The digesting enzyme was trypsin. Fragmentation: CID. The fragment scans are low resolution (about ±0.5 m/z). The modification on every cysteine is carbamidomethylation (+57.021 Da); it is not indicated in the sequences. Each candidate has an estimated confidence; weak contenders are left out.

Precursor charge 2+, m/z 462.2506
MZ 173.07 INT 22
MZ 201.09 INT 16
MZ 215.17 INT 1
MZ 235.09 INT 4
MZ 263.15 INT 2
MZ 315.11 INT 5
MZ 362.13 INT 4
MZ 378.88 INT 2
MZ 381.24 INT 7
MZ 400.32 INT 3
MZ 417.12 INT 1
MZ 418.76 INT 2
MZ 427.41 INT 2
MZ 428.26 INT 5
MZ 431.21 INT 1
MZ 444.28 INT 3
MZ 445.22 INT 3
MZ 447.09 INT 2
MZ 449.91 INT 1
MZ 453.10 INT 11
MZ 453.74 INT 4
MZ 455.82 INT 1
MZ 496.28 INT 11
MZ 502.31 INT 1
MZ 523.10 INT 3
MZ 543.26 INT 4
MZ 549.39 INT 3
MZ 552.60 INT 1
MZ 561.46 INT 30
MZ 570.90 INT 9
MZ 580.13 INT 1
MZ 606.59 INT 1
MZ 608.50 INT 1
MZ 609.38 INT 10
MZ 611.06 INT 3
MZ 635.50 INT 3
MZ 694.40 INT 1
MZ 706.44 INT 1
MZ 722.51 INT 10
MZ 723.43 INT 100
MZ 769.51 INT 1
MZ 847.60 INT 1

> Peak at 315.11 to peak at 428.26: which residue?
Difference 113.15, in line with leucine or isoleucine (L/I) (residue mass 113.08).

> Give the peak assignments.
  381.24 y3+
  496.28 y4+
  609.38 y5+
  723.43 y6+
  362.13 y6++
  418.76 y7++
  201.09 b2+
  315.11 b3+
  428.26 b4+
  543.26 b5+
  173.07 a2+
  400.32 a4+
  453.10 precursor-H2O++

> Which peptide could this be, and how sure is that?
SINIDPEK[+8.0142]
P(correct): 99%

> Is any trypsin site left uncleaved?
Zero missed sites.

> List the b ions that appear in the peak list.
b2, b3, b4 and b5.

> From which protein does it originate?
Uncharacterized protein (NWMN_1196, A0A0H3KG60), residues 2 to 9.